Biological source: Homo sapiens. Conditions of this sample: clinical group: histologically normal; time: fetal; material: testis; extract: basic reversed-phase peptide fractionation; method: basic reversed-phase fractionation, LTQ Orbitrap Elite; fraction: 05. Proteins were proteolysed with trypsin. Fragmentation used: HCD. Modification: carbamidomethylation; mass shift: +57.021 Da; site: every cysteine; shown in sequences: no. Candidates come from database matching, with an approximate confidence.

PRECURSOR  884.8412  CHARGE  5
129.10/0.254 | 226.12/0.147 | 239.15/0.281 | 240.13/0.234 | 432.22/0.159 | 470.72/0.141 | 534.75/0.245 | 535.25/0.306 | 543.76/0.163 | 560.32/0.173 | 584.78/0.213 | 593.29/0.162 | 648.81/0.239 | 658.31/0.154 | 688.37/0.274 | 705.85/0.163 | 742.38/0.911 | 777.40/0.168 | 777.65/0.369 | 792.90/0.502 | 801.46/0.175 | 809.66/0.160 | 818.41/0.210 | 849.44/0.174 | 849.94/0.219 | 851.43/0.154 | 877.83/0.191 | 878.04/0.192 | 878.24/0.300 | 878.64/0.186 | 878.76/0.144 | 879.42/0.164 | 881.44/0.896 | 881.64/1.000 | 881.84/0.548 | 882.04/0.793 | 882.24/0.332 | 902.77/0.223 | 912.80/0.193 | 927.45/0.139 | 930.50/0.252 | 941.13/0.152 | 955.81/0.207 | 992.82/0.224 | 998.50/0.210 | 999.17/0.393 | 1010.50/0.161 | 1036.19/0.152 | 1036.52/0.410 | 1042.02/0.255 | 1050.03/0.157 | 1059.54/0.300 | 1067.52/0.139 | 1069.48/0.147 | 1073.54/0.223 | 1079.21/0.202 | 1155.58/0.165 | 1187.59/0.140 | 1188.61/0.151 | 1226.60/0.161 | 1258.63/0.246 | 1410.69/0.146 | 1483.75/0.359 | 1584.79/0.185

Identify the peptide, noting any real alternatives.
QKEKEDAQEVELQEGKVHSESDKAITPQAQEELQKQER, secure, 99%

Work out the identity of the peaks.
226.12 = internal-PQ | 239.15 = b2-H2O | 240.13 = b2-NH3 | 432.22 = y3 | 470.72 = b8-NH3^2 | 534.75 = b9-H2O^2 | 535.25 = b9-NH3^2 | 543.76 = b9^2 | 560.32 = y4 | 584.78 = b10-NH3^2 | 593.29 = b10^2 | 648.81 = b11-H2O^2 | 688.37 = y5 | 705.85 = b12-NH3^2 | 742.38 = y12^2 | 792.90 = y13^2 | 801.46 = y6 | 849.44 = y14^2 | 849.94 = y14^2 isotope | 881.44 = prec-NH3^5 | 881.64 = prec-NH3^5 isotope | 881.84 = prec-NH3^5 2nd isotope | 882.04 = prec-NH3^5 3rd isotope | 912.80 = y24^3 | 930.50 = y7 | 955.81 = y25^3 | 998.50 = y26^3 | 1036.19 = y27^3 | 1036.52 = y27^3 isotope | 1050.03 = y18^2 | 1059.54 = y8 | 1069.48 = b9-NH3 | 1079.21 = y28^3 | 1187.59 = y9 | 1188.61 = y9 isotope | 1226.60 = y21^2 | 1258.63 = y10 | 1410.69 = b12-NH3 | 1483.75 = y12 | 1584.79 = y13

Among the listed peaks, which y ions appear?
y3, y4, y5, y6, y7, y8, y9, y10, y12, y13, y14, y18, y21, y24, y25, y26, y27 and y28.

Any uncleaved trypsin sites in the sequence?
Count: 5. Location: after K2, K4, K16, K23 and K35.

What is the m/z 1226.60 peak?
At m/z 1226.60: y21^2, corresponding to the last 21 residues (HSESDKAITPQAQEELQKQER), charge 2+.

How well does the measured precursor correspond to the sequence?
The calculated value is m/z 884.8431, and the resulting error is -2.1 ppm.